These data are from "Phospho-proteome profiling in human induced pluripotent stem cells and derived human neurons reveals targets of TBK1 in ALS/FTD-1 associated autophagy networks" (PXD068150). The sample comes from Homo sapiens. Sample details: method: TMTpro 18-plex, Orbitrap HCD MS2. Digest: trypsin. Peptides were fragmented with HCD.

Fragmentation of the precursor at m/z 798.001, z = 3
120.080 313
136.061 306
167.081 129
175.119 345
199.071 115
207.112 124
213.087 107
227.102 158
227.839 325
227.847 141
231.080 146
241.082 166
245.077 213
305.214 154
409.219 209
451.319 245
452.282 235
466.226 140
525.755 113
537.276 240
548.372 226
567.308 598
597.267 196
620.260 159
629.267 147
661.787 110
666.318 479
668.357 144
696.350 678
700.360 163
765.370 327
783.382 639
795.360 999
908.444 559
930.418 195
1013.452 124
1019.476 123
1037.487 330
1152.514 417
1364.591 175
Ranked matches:
- [+304.2071]-FDESM[+15.9949]T[+79.9663]EDEIEEQSFR [99%]
PTMs: a TMTpro tag on the N-terminus, oxidation on M5 and phosphorylation on T6 | Elemental formula: C91[13C]7H148N21[15N]2O42PS | Calculated mass: 2390.9786 Da | Share of listed intensity explained: 70% | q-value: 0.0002 | Protein: Centrosome-associated protein 350 (CEP350, Q5VT06) | Location: 1610-1625 | Protein's organism: Homo sapiens | Precursor neutral mass: 2390.981 Da | Order taken from the database: T6-E7, S14-F15
Explained peaks:
120.080 313 imm F
136.061 306 ?
167.081 129 ?
175.119 345 y1
199.071 115 ?
207.112 124 ?
213.087 107 ?
227.102 158 ?
227.839 325 ?
227.847 141 ?
231.080 146 ?
241.082 166 ?
245.077 213 internal-DE
305.214 154 cleaved tag
409.219 209 y3
451.319 245 ?
452.282 235 b1
466.226 140 ?
525.755 113 ?
537.276 240 y4
548.372 226 ?
567.308 598 b2
597.267 196 ?
620.260 159 ?
629.267 147 ?
661.787 110 ?
666.318 479 y5
668.357 144 a3
696.350 678 b3
700.360 163 ?
765.370 327 b4-H2O
783.382 639 b4
795.360 999 y6
908.444 559 y7
930.418 195 b5
1013.452 124 b6-H3PO4
1019.476 123 y8-H2O
1037.487 330 y8
1152.514 417 y9
1364.591 175 y11-H3PO4